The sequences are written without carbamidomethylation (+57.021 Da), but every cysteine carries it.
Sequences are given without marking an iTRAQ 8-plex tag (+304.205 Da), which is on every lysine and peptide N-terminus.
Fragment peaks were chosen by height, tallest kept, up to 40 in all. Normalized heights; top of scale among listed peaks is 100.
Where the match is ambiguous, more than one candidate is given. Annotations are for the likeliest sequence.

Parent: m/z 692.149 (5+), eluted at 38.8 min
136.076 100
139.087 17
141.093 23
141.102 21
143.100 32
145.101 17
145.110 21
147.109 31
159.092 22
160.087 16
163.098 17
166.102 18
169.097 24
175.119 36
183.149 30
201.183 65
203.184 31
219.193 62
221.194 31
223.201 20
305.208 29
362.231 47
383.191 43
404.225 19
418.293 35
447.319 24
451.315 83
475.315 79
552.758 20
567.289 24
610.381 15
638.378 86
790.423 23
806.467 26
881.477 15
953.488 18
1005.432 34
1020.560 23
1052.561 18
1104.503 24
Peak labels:
- imm(Y), 136.076
- internal PA-CO, 141.102
- internal PA, 169.097
- y1, 175.119
- b1, 362.231
- internal PAVD, 383.191
- y4, 404.225
- a2, 447.319
- b2, 475.315
- y10^2+, 552.758
- y5, 567.289
- a3, 610.381
- b3, 638.378
- b5, 806.467
- y9, 1005.432
- b7, 1020.560
- y10, 1104.503
Candidate sequences:
#1 GIYPAVDPLGSTSTM[+15.9949]LQADIVGDEHYGTAR via the M+2 peak [90%]
Modified residues: oxidation on M15
Monoisotopic mass: 3453.7029 Da
Explained intensity: 49%
Cleavages seen: 10 of 29
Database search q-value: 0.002
Taxon: Microcystis aeruginosa
Measured neutral mass: 3455.709 Da (M+2 peak)
Residues whose order the peaks leave open: P4-A5, V6-D7, P8-I20, G22-H25, G27-A29

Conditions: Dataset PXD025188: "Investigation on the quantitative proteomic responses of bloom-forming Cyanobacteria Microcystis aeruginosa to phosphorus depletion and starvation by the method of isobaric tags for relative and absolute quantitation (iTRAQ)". The sample analysed here came from Microcystis aeruginosa. Sample conditions: strain: FACHB-905; material: cells; medium: BG-11 with varied phosphorus; time: 7 days; mixed conditions: phosphorus 5.4 mg/L (2 replicates), 0.054 mg/L (3 replicates), 0 mg/L (3 replicates); fraction: SCX fraction 6. Enzymatic digestion was performed using trypsin. Fragment spectra were generated by HCD and measured on Q Exactive HF.